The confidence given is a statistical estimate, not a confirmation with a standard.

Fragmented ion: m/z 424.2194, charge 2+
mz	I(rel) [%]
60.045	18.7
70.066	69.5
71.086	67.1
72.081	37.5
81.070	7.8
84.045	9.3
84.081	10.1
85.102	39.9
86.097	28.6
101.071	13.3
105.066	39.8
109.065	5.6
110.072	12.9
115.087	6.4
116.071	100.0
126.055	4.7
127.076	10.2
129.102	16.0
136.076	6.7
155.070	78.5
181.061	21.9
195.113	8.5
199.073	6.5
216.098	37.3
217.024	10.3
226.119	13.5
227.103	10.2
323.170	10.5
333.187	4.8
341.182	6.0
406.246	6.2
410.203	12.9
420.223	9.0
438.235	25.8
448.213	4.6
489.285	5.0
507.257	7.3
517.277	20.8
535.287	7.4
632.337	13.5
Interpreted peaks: 60.045 -> a(1), 70.066 -> immonium P, 84.045 -> immonium Q-NH3, 101.071 -> immonium Q, 116.071 -> y(1), 199.073 -> b(2)-NH3, 216.098 -> b(2), 226.119 -> y(2)-H2O, 227.103 -> y(2)-NH3, 323.170 -> y(3)-H2O, 341.182 -> y(3), 410.203 -> b(4), 420.223 -> y(4)-H2O, 438.235 -> y(4), 507.257 -> b(5), 517.277 -> internal PPPPQ, 535.287 -> y(5), 632.337 -> y(6)
Best match: SQPPPPQP - 0.99
PTMs: none
Elemental formula: C38H58N10O12
Calculated mass: 846.4236 Da
Precursor error: +0.8 ppm
Protein: Collagen alpha-3(VI) chain (COL6A3, P12111)
Protein positions: 3079-3086
Taxon: Homo sapiens
Neutral mass: 846.424 Da
Termini: one end was not made by the enzyme

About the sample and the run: Source species: Homo sapiens. Sample details: material: wound fluid; clinical group: fingertip amputation wound; treatment: silicone finger cap. Protease for the digest: trypsin. Acquisition instrument: Q Exactive HF.